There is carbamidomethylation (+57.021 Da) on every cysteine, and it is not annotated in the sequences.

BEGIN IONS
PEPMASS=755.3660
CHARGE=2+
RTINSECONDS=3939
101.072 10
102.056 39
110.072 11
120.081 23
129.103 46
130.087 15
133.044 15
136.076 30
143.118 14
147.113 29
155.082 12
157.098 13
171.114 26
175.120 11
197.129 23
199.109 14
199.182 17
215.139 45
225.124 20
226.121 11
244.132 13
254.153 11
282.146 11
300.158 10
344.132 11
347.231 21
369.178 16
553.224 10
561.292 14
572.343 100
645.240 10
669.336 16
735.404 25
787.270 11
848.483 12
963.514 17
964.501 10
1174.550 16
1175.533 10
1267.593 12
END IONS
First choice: ELGSCDLYPQSLK (confidence 99%)
Modified residues: only the fixed ones | Molecular formula: C65H104N16O23S | Matched intensity: 67% | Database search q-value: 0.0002
Peak assignments:
101.07 immonium Q
102.06 a1
129.10 y1-H2O
130.09 y1-NH3
133.04 immonium C(cam)
136.08 immonium Y
143.12 internal LG-CO
147.11 y1
171.11 internal LG
215.14 a2
225.12 b2-H2O
226.12 internal PQ
282.15 b3-H2O
300.16 b3
347.23 y3
369.18 b4-H2O
572.34 y5
735.40 y6
848.48 y7
963.51 y8
1267.59 y11

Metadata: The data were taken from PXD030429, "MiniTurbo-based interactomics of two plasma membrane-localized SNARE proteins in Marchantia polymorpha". Sample source (organism): Marchantia polymorpha. Enzymatic digestion was performed using trypsin. Peptides were fragmented with HCD and the spectra were recorded on Q Exactive.